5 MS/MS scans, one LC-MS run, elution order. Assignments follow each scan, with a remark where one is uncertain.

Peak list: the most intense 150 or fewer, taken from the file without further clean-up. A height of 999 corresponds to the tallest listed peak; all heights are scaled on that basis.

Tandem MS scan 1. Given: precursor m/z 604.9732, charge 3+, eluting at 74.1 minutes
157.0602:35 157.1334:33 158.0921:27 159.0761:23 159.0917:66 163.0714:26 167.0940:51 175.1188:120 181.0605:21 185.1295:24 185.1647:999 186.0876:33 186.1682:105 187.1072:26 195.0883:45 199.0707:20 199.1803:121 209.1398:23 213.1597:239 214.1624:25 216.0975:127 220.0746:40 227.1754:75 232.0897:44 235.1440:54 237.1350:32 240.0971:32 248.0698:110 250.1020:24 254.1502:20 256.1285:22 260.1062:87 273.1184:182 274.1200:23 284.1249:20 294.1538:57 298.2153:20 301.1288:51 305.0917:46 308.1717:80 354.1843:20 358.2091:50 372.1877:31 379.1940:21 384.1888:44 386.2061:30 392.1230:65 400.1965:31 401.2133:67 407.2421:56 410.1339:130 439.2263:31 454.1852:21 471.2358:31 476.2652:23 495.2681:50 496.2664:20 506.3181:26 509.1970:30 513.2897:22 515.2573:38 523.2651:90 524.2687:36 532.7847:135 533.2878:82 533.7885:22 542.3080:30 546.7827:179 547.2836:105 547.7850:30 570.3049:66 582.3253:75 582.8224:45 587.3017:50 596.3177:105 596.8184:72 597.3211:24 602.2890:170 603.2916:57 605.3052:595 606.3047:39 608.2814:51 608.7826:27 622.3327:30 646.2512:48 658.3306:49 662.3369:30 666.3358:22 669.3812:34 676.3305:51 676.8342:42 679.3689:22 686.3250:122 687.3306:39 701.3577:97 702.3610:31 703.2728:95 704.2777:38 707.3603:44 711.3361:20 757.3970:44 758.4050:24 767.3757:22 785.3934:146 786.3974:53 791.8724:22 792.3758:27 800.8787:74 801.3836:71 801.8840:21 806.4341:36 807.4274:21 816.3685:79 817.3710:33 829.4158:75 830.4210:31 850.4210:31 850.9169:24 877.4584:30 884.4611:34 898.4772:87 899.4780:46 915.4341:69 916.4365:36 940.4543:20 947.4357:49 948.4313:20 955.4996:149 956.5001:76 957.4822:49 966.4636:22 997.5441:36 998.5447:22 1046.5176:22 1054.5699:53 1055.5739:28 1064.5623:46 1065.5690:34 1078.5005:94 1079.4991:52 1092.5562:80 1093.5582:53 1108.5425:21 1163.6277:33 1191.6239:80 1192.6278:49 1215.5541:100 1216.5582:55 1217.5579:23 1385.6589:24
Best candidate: LLAANGWEQQVSNPER with an M+1 precursor
Match probability: 0.90
Interpreted peaks:
| m/z | ion |
|---|---|
| 175.1188 | y1 |
| 401.2133 | y3 |
| 515.2573 | y4 |
| 602.2890 | y5 |
| 701.3577 | y6 |
| 829.4158 | y7 |
| 957.4822 | y8 |
| 227.1754 | b2 |
| 298.2153 | b3 |
| 158.0921 | y1-NH3 |
| 384.1888 | y3-NH3 |
| 940.4543 | y8-NH3 |
| 966.4636 | b9-NH3 |
| 199.1803 | a2 |
| 159.0917 | imm(W) |
| 603.2916 | y5 isotope |
| 702.3610 | y6 isotope |
| 830.4210 | y7 isotope |

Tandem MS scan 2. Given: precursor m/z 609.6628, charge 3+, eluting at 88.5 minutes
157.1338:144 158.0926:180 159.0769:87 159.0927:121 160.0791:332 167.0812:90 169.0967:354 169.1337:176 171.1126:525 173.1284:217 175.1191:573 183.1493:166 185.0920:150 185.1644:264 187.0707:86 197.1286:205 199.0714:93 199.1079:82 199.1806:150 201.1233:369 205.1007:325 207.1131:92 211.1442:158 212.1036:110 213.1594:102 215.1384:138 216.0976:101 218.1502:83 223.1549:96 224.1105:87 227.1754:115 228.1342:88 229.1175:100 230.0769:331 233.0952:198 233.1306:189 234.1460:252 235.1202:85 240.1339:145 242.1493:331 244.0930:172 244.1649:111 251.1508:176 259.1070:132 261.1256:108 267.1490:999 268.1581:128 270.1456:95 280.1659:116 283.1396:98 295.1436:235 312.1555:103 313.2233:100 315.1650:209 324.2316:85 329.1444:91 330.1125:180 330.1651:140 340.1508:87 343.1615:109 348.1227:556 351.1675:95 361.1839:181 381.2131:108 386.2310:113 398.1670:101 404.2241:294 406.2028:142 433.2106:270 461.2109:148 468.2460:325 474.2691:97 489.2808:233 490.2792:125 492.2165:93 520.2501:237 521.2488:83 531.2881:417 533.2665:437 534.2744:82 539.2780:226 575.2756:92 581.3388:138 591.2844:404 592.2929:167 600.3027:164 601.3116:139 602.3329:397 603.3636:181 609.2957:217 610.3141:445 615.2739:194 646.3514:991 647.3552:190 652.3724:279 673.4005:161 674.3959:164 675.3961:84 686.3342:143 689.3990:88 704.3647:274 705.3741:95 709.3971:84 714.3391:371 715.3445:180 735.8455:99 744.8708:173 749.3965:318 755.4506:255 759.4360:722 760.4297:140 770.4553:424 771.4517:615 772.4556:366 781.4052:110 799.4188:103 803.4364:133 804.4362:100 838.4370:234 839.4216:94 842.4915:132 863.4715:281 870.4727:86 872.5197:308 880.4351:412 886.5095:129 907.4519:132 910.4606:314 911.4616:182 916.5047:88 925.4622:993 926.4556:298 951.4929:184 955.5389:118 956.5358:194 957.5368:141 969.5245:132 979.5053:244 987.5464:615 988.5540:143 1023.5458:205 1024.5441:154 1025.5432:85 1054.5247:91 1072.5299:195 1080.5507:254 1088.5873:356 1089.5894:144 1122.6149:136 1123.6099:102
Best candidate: RVEDDVPVLVIASGSNR with an M+1 precursor
Match probability: 0.90
Interpreted peaks:
| m/z | ion |
|---|---|
| 175.1191 | y1 |
| 433.2106 | y4 |
| 520.2501 | y5 |
| 591.2844 | y6 |
| 704.3647 | y7 |
| 803.4364 | y8 |
| 615.2739 | b5 |
| 714.3391 | b6 |
| 406.2028 | b7++ |
| 910.4606 | b8 |
| 1023.5458 | b9 |
| 1122.6149 | b10 |
| 158.0926 | y1-NH3 |
| 521.2488 | y5 isotope |
| 592.2929 | y6 isotope |
| 705.3741 | y7 isotope |
| 715.3445 | b6 isotope |
| 804.4362 | y8 isotope |
| 911.4616 | b8 isotope |
| 1024.5441 | b9 isotope |
| 1025.5432 | b9 2nd isotope |
| 1123.6099 | b10 isotope |

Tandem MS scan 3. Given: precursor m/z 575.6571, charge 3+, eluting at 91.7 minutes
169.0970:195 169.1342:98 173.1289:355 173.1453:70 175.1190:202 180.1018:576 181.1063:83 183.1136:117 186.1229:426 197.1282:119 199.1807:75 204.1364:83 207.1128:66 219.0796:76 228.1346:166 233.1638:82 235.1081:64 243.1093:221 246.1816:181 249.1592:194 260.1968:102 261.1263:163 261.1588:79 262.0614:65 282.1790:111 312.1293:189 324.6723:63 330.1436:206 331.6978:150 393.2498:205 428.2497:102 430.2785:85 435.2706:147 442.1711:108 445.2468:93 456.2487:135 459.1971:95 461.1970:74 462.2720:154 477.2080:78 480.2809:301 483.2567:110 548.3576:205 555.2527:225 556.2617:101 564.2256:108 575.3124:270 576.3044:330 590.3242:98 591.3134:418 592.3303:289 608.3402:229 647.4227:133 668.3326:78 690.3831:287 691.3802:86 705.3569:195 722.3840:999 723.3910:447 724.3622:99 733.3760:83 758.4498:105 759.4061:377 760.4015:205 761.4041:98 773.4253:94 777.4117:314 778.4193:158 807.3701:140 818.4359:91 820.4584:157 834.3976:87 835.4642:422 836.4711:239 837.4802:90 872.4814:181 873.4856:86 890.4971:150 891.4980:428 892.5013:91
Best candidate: [+57.0215]-YLKEVSLLNQSFVK
Match probability: 0.45
Runners-up: YLK[+57.0215]EVSLLNQSFVK (0.30)
Too few site-determining ions to place the modification firmly.
Interpreted peaks for the first candidate:
| m/z | ion |
|---|---|
| 246.1816 | y2 |
| 393.2498 | y3 |
| 197.1282 | y3++ |
| 480.2809 | y4 |
| 608.3402 | y5 |
| 722.3840 | y6 |
| 835.4642 | y7 |
| 462.2720 | b3 |
| 591.3134 | b4 |
| 690.3831 | b5 |
| 777.4117 | b6 |
| 890.4971 | b7 |
| 590.3242 | y5-H2O |
| 705.3569 | y6-NH3 |
| 818.4359 | y7-NH3 |
| 445.2468 | b3-NH3 |
| 759.4061 | b6-H2O |
| 872.4814 | b7-H2O |
| 312.1293 | int NQS-H2O |
| 330.1436 | int NQS |
| 428.2497 | int SLLN |
| 477.2080 | int NQSF |
| 691.3802 | b5 isotope |
| 723.3910 | y6 isotope |
| 778.4193 | b6 isotope |
| 836.4711 | y7 isotope |
| 837.4802 | y7 2nd isotope |
| 873.4856 | b7-H2O isotope |

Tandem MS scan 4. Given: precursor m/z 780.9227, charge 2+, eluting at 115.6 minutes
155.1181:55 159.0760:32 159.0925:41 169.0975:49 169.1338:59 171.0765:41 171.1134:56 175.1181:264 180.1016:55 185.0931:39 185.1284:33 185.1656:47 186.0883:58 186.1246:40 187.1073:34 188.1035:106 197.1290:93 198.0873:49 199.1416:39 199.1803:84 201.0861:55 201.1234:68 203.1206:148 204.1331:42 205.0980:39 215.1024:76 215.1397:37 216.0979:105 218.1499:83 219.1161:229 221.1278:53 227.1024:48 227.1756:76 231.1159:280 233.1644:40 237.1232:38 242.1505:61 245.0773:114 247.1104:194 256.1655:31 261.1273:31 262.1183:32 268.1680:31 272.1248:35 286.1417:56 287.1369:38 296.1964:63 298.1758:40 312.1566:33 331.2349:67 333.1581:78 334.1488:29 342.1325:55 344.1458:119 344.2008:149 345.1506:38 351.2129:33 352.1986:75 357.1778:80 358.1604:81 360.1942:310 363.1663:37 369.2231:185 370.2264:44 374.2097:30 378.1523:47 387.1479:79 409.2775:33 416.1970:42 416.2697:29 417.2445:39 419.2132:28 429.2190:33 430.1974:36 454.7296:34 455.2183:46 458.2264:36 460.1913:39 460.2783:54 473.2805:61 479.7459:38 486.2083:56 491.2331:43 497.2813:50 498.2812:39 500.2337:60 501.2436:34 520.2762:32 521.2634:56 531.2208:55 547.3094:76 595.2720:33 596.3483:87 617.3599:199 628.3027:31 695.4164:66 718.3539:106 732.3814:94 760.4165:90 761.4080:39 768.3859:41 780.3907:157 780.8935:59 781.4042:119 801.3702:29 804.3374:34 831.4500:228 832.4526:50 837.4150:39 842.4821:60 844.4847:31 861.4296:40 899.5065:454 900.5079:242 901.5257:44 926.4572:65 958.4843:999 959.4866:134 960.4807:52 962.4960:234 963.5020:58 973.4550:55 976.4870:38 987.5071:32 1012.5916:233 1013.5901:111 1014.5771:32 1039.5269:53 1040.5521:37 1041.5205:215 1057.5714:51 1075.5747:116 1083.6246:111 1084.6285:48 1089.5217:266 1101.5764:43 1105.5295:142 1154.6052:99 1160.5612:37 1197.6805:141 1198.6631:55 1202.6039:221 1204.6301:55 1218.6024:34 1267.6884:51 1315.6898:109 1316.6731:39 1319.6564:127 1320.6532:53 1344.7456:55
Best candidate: NTFNALGFVVQPPR with an M+1 precursor
Match probability: 0.99
Interpreted peaks:
| m/z | ion |
|---|---|
| 175.1181 | y1 |
| 369.2231 | y3 |
| 497.2813 | y4 |
| 596.3483 | y5 |
| 695.4164 | y6 |
| 842.4821 | y7 |
| 899.5065 | y8 |
| 1012.5916 | y9 |
| 1083.6246 | y10 |
| 1197.6805 | y11 |
| 1344.7456 | y12 |
| 216.0979 | b2 |
| 363.1663 | b3 |
| 718.3539 | b7 |
| 351.2129 | y3-H2O |
| 352.1986 | y3-NH3 |
| 198.0873 | b2-H2O |
| 531.2208 | b5-NH3 |
| 188.1035 | a2 |
| 242.1505 | int ALG |
| 370.2264 | y3 isotope |
| 900.5079 | y8 isotope |
| 1013.5901 | y9 isotope |
| 1084.6285 | y10 isotope |

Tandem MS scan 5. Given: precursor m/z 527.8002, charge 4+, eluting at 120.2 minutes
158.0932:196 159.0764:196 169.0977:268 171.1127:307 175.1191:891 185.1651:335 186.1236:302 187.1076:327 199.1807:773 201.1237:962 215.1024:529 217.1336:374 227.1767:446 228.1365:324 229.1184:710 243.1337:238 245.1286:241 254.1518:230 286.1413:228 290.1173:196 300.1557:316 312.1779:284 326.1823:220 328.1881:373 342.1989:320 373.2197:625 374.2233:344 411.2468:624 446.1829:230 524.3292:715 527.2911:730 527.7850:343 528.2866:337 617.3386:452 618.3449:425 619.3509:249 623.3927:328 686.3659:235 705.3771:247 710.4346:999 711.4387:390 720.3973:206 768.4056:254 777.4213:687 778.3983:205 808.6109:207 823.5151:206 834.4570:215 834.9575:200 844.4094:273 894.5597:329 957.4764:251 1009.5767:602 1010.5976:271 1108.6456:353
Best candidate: VDILIN[+0.9840]SDKVDALSVIVHR with an M+1 precursor
Match probability: 0.90
Interpreted peaks:
| m/z | ion |
|---|---|
| 175.1191 | y1 |
| 312.1779 | y2 |
| 411.2468 | y3 |
| 524.3292 | y4 |
| 623.3927 | y5 |
| 710.4346 | y6 |
| 823.5151 | y7 |
| 894.5597 | y8 |
| 1009.5767 | y9 |
| 1108.6456 | y10 |
| 777.4213 | y14++ |
| 215.1024 | b2 |
| 328.1881 | b3 |
| 158.0932 | y1-NH3 |
| 254.1518 | y4-NH3++ |
| 768.4056 | y14-H2O++ |
| 187.1076 | a2 |
| 199.1807 | int IL-CO |
| 201.1237 | int LS |
| 227.1767 | int IL |
| 229.1184 | int DI |
| 286.1413 | int VDA |
| 300.1557 | int DAL |
| 711.4387 | y6 isotope |

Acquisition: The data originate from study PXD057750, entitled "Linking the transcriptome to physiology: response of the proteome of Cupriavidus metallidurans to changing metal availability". The analysed material came from Cupriavidus metallidurans CH34. Conditions of this sample: medium: Tris-buffered mineral salt medium with sodium gluconate. Enzyme used for proteolysis: trypsin. Fragmentation by HCD; spectra measured on Orbitrap Exploris 480.